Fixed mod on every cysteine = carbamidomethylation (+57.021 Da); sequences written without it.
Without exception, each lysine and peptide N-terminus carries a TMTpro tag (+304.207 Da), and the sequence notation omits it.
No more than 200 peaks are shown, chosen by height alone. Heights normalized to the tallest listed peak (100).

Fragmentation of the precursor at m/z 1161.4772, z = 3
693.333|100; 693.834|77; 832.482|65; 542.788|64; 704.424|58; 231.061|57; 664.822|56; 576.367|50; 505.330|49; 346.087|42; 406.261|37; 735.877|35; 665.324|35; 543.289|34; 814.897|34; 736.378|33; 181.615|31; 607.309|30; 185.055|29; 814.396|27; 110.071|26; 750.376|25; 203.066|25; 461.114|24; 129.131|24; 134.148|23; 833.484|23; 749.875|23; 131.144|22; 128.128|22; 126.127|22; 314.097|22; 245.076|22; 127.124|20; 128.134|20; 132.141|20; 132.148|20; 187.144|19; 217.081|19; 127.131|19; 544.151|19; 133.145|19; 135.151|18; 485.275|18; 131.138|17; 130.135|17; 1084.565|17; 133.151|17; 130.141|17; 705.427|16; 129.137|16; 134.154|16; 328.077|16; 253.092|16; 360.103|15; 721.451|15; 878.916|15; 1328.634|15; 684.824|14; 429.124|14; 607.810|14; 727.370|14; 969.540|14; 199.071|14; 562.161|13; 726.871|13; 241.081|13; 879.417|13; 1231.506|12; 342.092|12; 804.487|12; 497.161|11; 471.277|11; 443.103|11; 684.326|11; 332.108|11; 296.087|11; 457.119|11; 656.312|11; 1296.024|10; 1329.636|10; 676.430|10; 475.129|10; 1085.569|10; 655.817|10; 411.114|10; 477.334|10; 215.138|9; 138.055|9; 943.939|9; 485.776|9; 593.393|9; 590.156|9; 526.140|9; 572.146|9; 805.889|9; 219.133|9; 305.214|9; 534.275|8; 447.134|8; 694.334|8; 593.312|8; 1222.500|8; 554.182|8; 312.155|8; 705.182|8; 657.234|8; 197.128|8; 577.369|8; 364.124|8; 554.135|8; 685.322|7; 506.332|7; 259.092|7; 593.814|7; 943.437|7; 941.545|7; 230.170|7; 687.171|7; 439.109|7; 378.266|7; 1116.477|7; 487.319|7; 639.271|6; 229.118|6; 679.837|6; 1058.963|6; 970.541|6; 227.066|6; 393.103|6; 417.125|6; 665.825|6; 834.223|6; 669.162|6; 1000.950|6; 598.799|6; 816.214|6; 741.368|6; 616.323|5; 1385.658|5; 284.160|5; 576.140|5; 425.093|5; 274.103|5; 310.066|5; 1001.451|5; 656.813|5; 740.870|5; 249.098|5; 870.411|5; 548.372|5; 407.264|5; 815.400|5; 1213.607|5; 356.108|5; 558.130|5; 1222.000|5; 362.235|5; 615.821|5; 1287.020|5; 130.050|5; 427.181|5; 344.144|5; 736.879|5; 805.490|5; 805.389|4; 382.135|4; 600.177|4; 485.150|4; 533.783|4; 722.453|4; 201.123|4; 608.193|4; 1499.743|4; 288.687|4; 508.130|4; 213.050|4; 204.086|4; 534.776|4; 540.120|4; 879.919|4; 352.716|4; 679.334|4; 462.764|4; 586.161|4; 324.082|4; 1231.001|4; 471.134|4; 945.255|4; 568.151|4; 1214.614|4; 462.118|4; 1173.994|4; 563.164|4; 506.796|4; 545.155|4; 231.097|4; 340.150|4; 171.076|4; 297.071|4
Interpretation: TVAQQHDEDGIEEEDDDDDEIDDDDTIS [very strong, 99%]
Modified residues: only the fixed ones | Cleavages seen: 17 of 27 | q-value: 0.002 | Taxon: Homo sapiens
Assigned peaks: 110.071 = imm H | 126.127 = tag reporter | 127.124 = tag reporter | 127.131 = tag reporter | 128.128 = tag reporter | 128.134 = tag reporter | 129.131 = tag reporter | 129.137 = tag reporter | 130.135 = tag reporter | 130.141 = tag reporter | 131.138 = tag reporter | 131.144 = tag reporter | 132.141 = tag reporter | 132.148 = tag reporter | 133.145 = tag reporter | 133.151 = tag reporter | 134.148 = tag reporter | 134.154 = tag reporter | 135.151 = tag reporter | 187.144 = int. TI-CO | 197.128 = int. TI-H2O | 199.071 = int. DT-H2O | 201.123 = y2-H2O | 203.066 = int. DD-CO | 215.138 = int. TI | 217.081 = int. DT | 219.133 = y2 | 227.066 = int. DE-H2O | 229.118 = int. ID | 231.061 = int. DD | 231.097 = int. EE-CO | 241.081 = int. EE-H2O | 245.076 = int. DE | 253.092 = int. HD | 259.092 = int. EE | 305.214 = intact tag | 314.097 = int. DDT-H2O | 332.108 = int. DDT | 342.092 = int. DED-H2O | 344.144 = int. IDD | 346.087 = int. DDD | 360.103 = int. DED | 364.124 = int. HDE-H2O | 378.266 = a1 | 382.135 = int. HDE | 406.261 = b1 | 407.264 = b1 isotope | 417.125 = int. DEDG | 447.134 = int. DDDT | 461.114 = int. DDDD | 462.118 = int. DDDD isotope | 475.129 = int. EDDD | 477.334 = a2 | 485.275 = b6(2+) | 485.776 = b6(2+) isotope | 487.319 = b2-H2O | 497.161 = int. HDED | 505.330 = b2 | 506.332 = b2 isotope | 533.783 = b7-H2O(2+) | 534.275 = b7-NH3(2+) | 534.776 = b7-NH3(2+) isotope | 542.788 = b7(2+) | 543.289 = b7(2+) isotope | 548.372 = a3 | 576.367 = b3 | 577.369 = b3 isotope | 598.799 = b8-NH3(2+) | 607.309 = b8(2+) | 607.810 = b8(2+) isotope | 655.817 = b9-H2O(2+) | 656.312 = b9-NH3(2+) | 656.813 = b9-NH3(2+) isotope | 664.822 = b9(2+) | 665.324 = b9(2+) isotope | 665.825 = b9(2+) 2nd isotope | 676.430 = a4 | 684.326 = b10-H2O(2+) | 684.824 = b10-NH3(2+) | 685.322 = b10-NH3(2+) isotope | 693.333 = b10(2+) | 693.834 = b10(2+) isotope | 694.334 = b10(2+) 2nd isotope | 704.424 = b4 | 705.427 = b4 isotope | 740.870 = b11-H2O(2+) | 741.368 = b11-NH3(2+) | 749.875 = b11(2+) | 750.376 = b11(2+) isotope | 804.487 = a5 | 805.389 = b12-H2O(2+) | 805.490 = a5 isotope | 805.889 = b12-NH3(2+) | 814.396 = b12(2+) | 814.897 = b12(2+) isotope | 815.400 = b12(2+) 2nd isotope | 832.482 = b5 | 833.484 = b5 isotope | 870.411 = b13-NH3(2+) | 878.916 = b13(2+) | 879.417 = b13(2+) isotope | 879.919 = b13(2+) 2nd isotope | 941.545 = a6 | 943.437 = b14(2+) | 943.939 = b14(2+) isotope | 969.540 = b6 | 970.541 = b6 isotope | 1000.950 = b15(2+) | 1001.451 = b15(2+) isotope | 1084.565 = b7 | 1085.569 = b7 isotope | 1213.607 = b8 | 1214.614 = b8 isotope | 1222.000 = b19-H2O(2+) | 1222.500 = b19-NH3(2+) | 1231.001 = b19(2+) | 1287.020 = b20-NH3(2+) | 1328.634 = b9 | 1329.636 = b9 isotope | 1385.658 = b10

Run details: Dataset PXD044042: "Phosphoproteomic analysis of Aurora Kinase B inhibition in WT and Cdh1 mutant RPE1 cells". The sample originates from Homo sapiens. The proteins were cleaved with trypsin. Acquisition: HCD on Orbitrap Eclipse.